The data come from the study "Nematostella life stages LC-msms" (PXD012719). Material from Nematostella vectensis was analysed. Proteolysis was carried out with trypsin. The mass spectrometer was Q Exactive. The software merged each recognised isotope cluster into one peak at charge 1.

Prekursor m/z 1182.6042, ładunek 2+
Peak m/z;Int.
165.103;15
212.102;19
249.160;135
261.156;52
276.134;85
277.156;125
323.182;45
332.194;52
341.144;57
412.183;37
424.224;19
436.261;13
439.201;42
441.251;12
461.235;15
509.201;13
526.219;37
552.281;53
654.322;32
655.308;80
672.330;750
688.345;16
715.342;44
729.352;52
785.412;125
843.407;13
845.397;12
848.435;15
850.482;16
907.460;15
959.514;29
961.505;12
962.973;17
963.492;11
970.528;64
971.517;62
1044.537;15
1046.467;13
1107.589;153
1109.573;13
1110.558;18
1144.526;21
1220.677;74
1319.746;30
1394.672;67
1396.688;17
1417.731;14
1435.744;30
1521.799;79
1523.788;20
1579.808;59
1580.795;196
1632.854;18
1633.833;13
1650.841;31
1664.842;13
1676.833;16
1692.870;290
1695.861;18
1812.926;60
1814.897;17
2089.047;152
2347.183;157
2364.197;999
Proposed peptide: YIFQYQSDVIHK[+57.0215]IPNEANK
Probability correct: 0.90
Alternatives: none
Modified residues: carbamidomethylation on K12 | Molecular formula: C108H162N28O32 | Theoretical neutral mass: 2363.1910 Da | Error: +1.2 ppm | Explained intensity: 78% | Organism: Nematostella vectensis | Neutral mass: 2363.194 Da | Stretches of unproven order: Y1-I2, S7-D8, P14-N15, N18-K19
Fragment ions:
precursor	2364.197
y_6	672.330
b_13	1692.870
y_9	1107.589
a_2	249.160
b_2	277.156
y_7	785.412
internal FQ	276.134
y_6-NH3	655.308
y_13	1521.799
y_10	1220.677
b_11	1394.672
y_8	970.528
y_15	1812.926
b_12	1579.808
internal PNE	341.144
b_4	552.281
y_2	261.156
y_3	332.194
internal HK[+57.0215]	323.182
b_5	715.342
internal FQY	439.201
internal PNEA	412.183
y_6-H2O	654.322
y_11	1319.746
b_9	1144.526
internal PN	212.102
b_3	424.224
y_14-NH3	1632.854
y_4	461.235
y_17^2	1044.537
y_12-NH3	1417.731
b_6	843.407